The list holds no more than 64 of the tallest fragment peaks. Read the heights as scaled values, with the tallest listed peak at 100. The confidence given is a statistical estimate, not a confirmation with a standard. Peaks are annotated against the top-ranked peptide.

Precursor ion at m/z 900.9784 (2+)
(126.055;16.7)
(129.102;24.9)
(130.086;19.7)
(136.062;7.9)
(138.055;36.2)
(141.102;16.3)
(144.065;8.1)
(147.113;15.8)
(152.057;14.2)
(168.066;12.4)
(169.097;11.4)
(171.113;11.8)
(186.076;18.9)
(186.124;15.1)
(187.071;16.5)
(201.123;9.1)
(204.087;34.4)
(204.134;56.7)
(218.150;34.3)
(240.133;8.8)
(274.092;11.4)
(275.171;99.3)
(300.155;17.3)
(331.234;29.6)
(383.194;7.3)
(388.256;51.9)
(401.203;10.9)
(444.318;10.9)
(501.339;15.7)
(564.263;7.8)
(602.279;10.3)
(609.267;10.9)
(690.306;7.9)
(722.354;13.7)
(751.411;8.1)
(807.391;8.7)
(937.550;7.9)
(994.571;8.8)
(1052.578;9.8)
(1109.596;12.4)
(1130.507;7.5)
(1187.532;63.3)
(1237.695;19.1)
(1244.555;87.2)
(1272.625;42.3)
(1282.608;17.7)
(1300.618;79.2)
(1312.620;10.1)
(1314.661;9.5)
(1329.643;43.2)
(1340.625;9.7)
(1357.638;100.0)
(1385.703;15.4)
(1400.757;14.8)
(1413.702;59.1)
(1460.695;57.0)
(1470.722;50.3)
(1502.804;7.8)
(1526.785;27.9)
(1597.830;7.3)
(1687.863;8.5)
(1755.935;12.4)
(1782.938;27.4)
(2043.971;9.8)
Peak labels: 147.113 y1 +K; 218.150 y2 +A; 331.234 y3 +I; 444.318 y4 +I; 994.571 y8; 1109.596 y9 +D; 1237.695 y10 +K; 1400.757 y11 +Y; 751.411 y12²⁺ +T; 1687.863 y14 +GE; 171.113 b2 +LG; 300.155 b3 +E; 401.203 b4 +T; 564.263 b5 +Y; 807.391 b7 +KD; 1130.507 b9 +H(cam)E; 1244.555 b10 +N; 1357.638 b11 +I; 1470.722 b12 +I; 129.102 y1-H2O; 130.086 y1-NH3; 201.123 y2-NH3; 383.194 b4-H2O; 1329.643 a11
Putative peptide: LGETYKDH(cam)ENIIIAK [uncertain]; LGETYKDHE(cam)NIIIAK [outside chance]; LGETYKDHENIIIAK(cam) [outside chance]

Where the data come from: Sample organism: Mus musculus. Sample conditions: strain: NOD; material: pancreatic islets. Digestion of the proteins employed trypsin. MS used: timsTOF. Peaks come from MaxQuant's processed lists, in which most multiply charged fragments are given as 1+.